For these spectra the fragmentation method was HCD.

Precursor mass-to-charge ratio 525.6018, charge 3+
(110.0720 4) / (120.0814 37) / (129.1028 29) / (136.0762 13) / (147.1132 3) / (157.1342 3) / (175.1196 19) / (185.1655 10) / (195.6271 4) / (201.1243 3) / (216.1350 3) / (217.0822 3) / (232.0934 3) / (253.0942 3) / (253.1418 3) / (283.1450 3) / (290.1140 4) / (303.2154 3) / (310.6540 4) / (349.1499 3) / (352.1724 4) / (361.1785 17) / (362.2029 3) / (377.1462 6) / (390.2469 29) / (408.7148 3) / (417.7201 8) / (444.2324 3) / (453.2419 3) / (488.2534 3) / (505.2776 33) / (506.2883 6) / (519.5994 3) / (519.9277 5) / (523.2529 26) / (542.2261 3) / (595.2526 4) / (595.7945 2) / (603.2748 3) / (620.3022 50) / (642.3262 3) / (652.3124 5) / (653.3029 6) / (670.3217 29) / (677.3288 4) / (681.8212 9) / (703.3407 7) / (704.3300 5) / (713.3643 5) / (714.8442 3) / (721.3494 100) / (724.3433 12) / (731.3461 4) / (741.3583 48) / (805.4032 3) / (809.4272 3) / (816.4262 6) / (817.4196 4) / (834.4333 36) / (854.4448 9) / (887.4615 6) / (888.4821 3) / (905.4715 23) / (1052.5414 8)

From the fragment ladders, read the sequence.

Precursor m/z 525.6018 at 3+ works out to 1573.784 Da neutral mass.

y series, reading in from the C-terminus, initial value water plus a proton (19.018):
y1 175.1196: +156.1018 = R
y2 303.2154: +128.0958 = K
y3 390.2469: +87.0315 = S
y4 505.2776: +115.0307 = D
y5 620.3022: +115.0246 = D
y6 721.3494: +101.0472 = T
y7 834.4333: +113.0839 = L/I
y8 905.4715: +71.0382 = A
y9 1052.5414: +147.0699 = F
From the final y ion to the whole peptide (MH+): 522.25 = a gap of unknown composition

b series, N-terminal residue first, counted from a proton (1.007):
b2 216.1350: +215.1277 = a mass that would fit K + S
b ion 523.2529: +307.1179 = a mass that would fit C(+57.02) + F
b ion 670.3217: +147.0688 = F
b ion 741.3583: +71.0366 = A
b ion 854.4448: +113.0865 = L/I

The steps fix (215.1277 Da)(307.1179 Da)FALTDDSKR, where a mass stands for residues that they leave open. Each L may be isoleucine.

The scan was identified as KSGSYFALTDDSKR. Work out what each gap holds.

KS weighs 215.127, for the gap of 215.1277.
GSY weighs 307.117, for the gap of 307.1179.
Total: 1573.774 Da calculated, 1573.784 Da from the precursor.

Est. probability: 0.99
Peak assignments: y1 = 175.1196, y2 = 303.2154, y3 = 390.2469, y3++ = 195.6271, y4 = 505.2776, y4++ = 253.1418, y5 = 620.3022, y5++ = 310.6540, y6 = 721.3494, y6++ = 361.1785, y7 = 834.4333, y7++ = 417.7201, y8 = 905.4715, y8++ = 453.2419, y9 = 1052.5414, b2 = 216.1350, b5 = 523.2529, b6 = 670.3217, b7 = 741.3583, b8 = 854.4448, y5-NH3 = 603.2748, y6-H2O = 703.3407, y6-NH3 = 704.3300, y6-H2O++ = 352.1724, y7-H2O = 816.4262, y7-H2O++ = 408.7148, y8-H2O = 887.4615, y8-H2O++ = 444.2324, y13-H2O++ = 714.8442, b6-H2O = 652.3124, a6 = 642.3262, a7 = 713.3643, prec-H2O+++ = 519.5994, prec-NH3+++ = 519.9277, int(TD) = 217.0822, int(SGS) = 232.0934, immonium F = 120.0814, immonium Y = 136.0762